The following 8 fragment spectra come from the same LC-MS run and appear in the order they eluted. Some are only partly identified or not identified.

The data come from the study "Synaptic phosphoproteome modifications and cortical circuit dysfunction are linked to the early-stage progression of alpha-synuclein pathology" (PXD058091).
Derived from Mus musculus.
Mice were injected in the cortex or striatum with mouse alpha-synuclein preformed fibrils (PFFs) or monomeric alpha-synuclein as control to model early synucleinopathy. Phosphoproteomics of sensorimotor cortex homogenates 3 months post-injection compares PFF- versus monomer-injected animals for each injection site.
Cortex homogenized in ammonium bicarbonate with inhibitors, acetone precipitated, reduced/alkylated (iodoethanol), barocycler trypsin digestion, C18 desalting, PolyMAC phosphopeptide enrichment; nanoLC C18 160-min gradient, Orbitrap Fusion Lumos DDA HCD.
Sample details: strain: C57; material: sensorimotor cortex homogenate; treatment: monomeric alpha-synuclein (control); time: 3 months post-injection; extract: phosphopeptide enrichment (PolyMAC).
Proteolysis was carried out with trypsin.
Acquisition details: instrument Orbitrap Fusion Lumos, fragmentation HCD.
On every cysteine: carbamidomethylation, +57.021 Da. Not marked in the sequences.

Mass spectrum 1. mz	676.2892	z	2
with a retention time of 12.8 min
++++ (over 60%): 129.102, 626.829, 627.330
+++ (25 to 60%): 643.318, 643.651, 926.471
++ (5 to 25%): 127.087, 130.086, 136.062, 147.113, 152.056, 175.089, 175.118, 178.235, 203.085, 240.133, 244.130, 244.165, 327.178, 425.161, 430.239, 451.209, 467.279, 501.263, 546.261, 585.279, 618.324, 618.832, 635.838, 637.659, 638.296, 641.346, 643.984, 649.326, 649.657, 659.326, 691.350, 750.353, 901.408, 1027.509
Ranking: unknown

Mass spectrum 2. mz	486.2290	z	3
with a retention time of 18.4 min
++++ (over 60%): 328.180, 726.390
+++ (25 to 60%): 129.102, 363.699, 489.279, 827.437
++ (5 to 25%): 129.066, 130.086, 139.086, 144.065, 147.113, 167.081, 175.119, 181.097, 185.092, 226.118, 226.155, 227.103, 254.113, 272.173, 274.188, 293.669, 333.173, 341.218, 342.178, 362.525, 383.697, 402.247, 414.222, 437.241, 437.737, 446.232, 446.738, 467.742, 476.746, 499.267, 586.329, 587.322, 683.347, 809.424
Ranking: unassigned

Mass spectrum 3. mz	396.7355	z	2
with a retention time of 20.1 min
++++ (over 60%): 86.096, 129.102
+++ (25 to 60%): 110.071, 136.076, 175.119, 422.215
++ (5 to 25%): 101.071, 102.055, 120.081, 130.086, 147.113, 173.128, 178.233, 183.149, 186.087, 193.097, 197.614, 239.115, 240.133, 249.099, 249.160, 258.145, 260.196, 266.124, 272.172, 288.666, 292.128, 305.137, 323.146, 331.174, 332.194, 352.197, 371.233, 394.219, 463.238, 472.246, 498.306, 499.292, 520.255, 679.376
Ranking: none found

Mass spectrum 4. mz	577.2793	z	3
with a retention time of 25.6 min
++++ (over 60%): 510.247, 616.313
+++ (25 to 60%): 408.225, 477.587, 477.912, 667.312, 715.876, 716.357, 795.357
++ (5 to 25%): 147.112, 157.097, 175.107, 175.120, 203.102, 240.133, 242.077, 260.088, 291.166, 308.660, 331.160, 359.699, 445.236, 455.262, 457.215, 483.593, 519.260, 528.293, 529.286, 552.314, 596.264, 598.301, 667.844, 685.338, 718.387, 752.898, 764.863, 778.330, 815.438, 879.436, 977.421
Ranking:
- GHSLSGQDTEGKPMSAK, 15%
- NTAGTGRMSASRNYSR selected as M+1, 5%
The evidence is split between these peptides.
Ion assignments for the first candidate: 667.312 b7, 716.357 y14-NH3²⁺, 359.699 y7²⁺, 147.112 y1, 718.387 y7

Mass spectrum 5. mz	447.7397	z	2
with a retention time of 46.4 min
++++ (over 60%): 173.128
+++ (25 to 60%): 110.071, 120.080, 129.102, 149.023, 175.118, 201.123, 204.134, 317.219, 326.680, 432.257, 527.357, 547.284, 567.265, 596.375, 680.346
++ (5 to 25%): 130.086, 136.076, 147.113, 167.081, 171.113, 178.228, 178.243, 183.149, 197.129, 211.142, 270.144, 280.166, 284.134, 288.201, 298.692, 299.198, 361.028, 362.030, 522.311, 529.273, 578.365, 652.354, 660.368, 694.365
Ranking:
- SLS[Phospho]PIIGK, 90%
Modified residues: phosphorylation on S3; Precursor mass error: +2.8 ppm
Ion assignments: 173.128 a2, 129.102 y1-H2O, 317.219 y3, 201.123 b2, 596.375 y6-H3PO4, 204.134 y2, 527.357 y5, 147.113 y1, 298.692 y6-H3PO4²⁺, 130.086 y1-NH3, 270.144 b3-H3PO4

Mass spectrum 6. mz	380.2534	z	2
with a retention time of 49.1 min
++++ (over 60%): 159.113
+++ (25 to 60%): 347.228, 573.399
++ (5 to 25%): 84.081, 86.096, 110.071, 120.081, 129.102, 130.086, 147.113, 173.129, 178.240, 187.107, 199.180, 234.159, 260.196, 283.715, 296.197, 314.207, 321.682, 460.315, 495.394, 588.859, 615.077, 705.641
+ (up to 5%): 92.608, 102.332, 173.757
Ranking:
- SVLISLK, 80%
- SVIISIK, 10%
Leucine and isoleucine cannot be told apart here.
Ion assignments for the first candidate: 159.113 a2, 573.399 y5, 347.228 y3, 147.113 y1, 187.107 b2, 86.096 imm L/I, 460.315 y4, 129.102 y1-H2O, 314.207 internal LIS, 260.196 y2, 296.197 internal LIS-H2O, 130.086 y1-NH3, 84.081 imm K-NH3

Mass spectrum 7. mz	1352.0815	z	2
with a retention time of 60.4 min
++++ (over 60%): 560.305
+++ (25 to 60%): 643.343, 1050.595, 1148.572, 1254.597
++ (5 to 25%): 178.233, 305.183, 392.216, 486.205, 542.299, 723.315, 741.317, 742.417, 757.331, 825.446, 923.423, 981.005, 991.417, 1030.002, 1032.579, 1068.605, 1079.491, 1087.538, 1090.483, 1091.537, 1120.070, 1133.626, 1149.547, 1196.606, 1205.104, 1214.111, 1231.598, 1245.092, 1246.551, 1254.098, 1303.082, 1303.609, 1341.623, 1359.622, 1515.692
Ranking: unassigned

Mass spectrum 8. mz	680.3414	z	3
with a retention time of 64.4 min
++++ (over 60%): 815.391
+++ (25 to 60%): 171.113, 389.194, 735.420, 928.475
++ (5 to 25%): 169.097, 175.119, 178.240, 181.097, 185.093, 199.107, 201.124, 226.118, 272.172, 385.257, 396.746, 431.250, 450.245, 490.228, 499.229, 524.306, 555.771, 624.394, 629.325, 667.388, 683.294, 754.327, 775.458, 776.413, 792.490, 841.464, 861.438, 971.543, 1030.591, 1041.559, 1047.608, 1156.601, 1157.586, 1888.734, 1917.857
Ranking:
- RY[Phospho]SPVAKDLLGEEDIPR selected as M+1, 90%
Modified residues: phosphorylation on Y2
Ion assignments: 815.391 y7, 928.475 y8, 171.113 internal VA, 499.229 b8²⁺, 272.172 y2, 175.119 y1, 754.327 b6, 385.257 y3, 1041.559 y9, 683.294 b5, 555.771 b9²⁺, 629.325 y5, 185.093 internal SP, 490.228 b8-H2O²⁺